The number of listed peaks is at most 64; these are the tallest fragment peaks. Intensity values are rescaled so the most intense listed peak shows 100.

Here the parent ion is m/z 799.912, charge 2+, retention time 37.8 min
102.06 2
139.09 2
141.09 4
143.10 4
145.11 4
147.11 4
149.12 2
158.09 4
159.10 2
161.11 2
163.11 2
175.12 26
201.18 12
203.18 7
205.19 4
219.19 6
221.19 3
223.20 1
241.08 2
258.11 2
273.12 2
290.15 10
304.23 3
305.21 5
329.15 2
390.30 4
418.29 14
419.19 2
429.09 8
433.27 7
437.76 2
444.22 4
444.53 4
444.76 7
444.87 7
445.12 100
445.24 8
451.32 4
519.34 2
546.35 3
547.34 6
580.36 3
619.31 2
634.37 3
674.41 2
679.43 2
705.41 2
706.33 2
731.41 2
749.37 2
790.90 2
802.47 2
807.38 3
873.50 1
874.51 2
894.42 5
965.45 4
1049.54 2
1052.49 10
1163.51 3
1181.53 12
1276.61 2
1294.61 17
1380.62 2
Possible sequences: {"(itraq8)-LESASTSSLEDR": "99%"}
Calculated monoisotopic mass: 1597.8102 Da
Explained intensity: 33%
Bond coverage: 10 of 11
Source protein: CWC25 spliceosome-associated protein homolog (Cwc25, A0A8I5ZK98)
Measured neutral mass: 1597.809 Da
Residues the ladder does not order: S8-L9
Matched peaks:
102.06 2 immonium E
139.09 2 none
141.09 4 none
143.10 4 none
145.11 4 none
147.11 4 none
149.12 2 none
158.09 4 y1-NH3+
159.10 2 none
161.11 2 none
163.11 2 none
175.12 26 y1+
201.18 12 none
203.18 7 none
205.19 4 none
219.19 6 none
221.19 3 none
223.20 1 none
241.08 2 none
258.11 2 none
273.12 2 y2-NH3+
290.15 10 y2+
304.23 3 none
305.21 5 cleaved tag
329.15 2 none
390.30 4 a1+
418.29 14 b1+
419.19 2 y3+
429.09 8 none
433.27 7 none
437.76 2 none
444.22 4 none
444.53 4 none
444.76 7 none
444.87 7 none
445.12 100 none
445.24 8 none
451.32 4 none
519.34 2 a2+
546.35 3 none
547.34 6 b2+
580.36 3 none
619.31 2 y5+
634.37 3 b3+
674.41 2 none
679.43 2 none
705.41 2 b4+
706.33 2 y6+
731.41 2 none
749.37 2 none
790.90 2 prec-H2O++
802.47 2 none
807.38 3 y7+
873.50 1 none
874.51 2 none
894.42 5 y8+
965.45 4 y9+
1049.54 2 b8-H2O+
1052.49 10 y10+
1163.51 3 y11-H2O+
1181.53 12 y11+
1276.61 2 none
1294.61 17 none
1380.62 2 none

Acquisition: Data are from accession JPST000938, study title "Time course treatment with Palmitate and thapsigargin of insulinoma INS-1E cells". The material is from Rattus rattus. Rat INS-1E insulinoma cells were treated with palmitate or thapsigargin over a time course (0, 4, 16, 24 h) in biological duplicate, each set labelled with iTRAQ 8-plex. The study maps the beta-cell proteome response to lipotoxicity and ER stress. Protease used: trypsin. Spectra were recorded on LTQ Orbitrap Velos using HCD fragmentation.